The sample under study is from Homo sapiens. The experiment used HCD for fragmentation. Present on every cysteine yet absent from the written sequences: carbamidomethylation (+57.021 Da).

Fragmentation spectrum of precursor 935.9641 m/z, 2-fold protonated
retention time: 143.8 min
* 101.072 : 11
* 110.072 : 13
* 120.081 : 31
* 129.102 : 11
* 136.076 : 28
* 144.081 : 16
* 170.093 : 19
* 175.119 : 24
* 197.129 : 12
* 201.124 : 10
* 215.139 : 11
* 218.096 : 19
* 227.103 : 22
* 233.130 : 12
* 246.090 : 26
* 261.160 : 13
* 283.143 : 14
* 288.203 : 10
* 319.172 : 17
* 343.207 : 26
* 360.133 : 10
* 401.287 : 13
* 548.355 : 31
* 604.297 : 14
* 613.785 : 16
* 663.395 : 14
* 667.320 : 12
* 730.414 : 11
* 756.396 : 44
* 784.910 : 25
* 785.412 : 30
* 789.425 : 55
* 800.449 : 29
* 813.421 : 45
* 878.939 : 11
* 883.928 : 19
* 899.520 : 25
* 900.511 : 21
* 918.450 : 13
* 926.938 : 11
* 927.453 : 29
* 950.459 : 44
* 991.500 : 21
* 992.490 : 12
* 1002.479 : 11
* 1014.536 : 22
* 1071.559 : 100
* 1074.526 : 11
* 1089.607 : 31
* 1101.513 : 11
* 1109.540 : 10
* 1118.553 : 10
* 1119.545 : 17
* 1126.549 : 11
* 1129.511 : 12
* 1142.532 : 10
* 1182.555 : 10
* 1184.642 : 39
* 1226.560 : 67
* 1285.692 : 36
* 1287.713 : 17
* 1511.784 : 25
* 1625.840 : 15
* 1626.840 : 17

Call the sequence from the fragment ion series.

At charge 2+, a precursor m/z of 935.9641 gives a neutral mass of 1869.914 Da.

The y-ion series, read from the C-terminus, with a start of 19.018 (water plus a proton):
y1 175.119: +156.101 = R
y2 288.203: +113.084 = L/I
y3 401.287: +113.084 = L/I
y4 548.355: +147.068 = F
y6 800.449: +252.094 = a gap consistent with D + H
y7 899.520: +99.071 = V
y8 1014.536: +115.016 = D
y9 1071.559: +57.023 = G
y10 1184.642: +113.083 = L/I
y11 1285.692: +101.050 = T
y13 1511.784: +226.092 = a gap consistent with E + P
y? 1625.840: +114.056 = a gap consistent with N, or G + G
Last y -> MH+ (whole peptide): 245.08 = a gap consistent with M + N

b ions read from the N-terminal end; the starting point is a proton (1.007):
b2 246.090: +245.083 = a gap consistent with M + N
b? 360.133: +114.043 = a gap consistent with N, or G + G

These steps get as far as [245.083][114.043][226.092]TLGDV[252.094]FLLR, leaving the gaps open. I and L are not distinguished.

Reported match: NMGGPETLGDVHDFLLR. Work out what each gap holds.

245.083 Da is NM, whose residues add up to 245.083.
114.043 Da is GG, whose residues add up to 114.043.
226.092 Da is PE, whose residues add up to 226.095.
252.094 Da is HD, whose residues add up to 252.086.
The peptide's calculated mass is 1869.904 Da.

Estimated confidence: 99%
What each peak is:
175.119,y1
288.203,y2
401.287,y3
548.355,y4
800.449,y6
899.520,y7
1014.536,y8
1071.559,y9
1184.642,y10
1285.692,y11
1511.784,y13
756.396,y13²⁺
784.910,y14²⁺
1625.840,y15
813.421,y15²⁺
878.939,y16²⁺
246.090,b2
360.133,b4
218.096,a2
927.453,precursor-NH3²⁺
197.129,internal TL-H2O
215.139,internal TL
227.103,internal PE
261.160,internal FL
110.072,immonium H
120.081,immonium F
785.412,y14²⁺ 13C
1626.840,y15 13C